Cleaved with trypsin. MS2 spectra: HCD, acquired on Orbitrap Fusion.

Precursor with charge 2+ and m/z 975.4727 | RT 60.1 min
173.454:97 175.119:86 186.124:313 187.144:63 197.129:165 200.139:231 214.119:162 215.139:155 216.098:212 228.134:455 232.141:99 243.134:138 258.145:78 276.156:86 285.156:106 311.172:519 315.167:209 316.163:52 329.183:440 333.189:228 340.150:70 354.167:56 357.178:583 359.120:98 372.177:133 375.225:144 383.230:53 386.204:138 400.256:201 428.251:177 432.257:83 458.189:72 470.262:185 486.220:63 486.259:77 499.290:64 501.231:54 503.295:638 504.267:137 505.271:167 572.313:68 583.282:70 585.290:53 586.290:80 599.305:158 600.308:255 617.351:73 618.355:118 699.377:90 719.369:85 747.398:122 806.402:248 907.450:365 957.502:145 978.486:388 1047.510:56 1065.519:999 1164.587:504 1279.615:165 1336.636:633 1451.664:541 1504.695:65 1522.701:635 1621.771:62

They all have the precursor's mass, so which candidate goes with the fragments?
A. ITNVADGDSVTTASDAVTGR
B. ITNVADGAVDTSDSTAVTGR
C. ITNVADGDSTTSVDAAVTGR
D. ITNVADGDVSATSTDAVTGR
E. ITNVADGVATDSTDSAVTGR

D. How many b and y ions does each candidate match? 16 for A, 15 for B, 15 for C, 20 for D and 15 for E.

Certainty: 99%
Fragment ions:
1065.519 → y11
503.295 → y5
1522.701 → y16
1336.636 → y14
1451.664 → y15
311.172 → b3-H2O
1164.587 → y12
329.183 → b3
978.486 → y10
907.450 → y9
186.124 → int(NV-CO)
600.308 → y6-H2O
806.402 → y8
333.189 → y3
216.098 → int(TN)
315.167 → int(TNV)
400.256 → a4
428.251 → b4
197.129 → b2-H2O
1279.615 → y13
214.119 → int(NV)
215.139 → b2
386.204 → int(TNVA)
285.156 → int(NVA)
232.141 → y2
359.120 → int(ADGD)
175.119 → y1
719.369 → y7
432.257 → y4
258.145 → int(VSA)
1504.695 → y16-H2O
499.290 → b5
187.144 → a2
1621.771 → y17
1047.510 → y11-H2O
316.163 → y3-NH3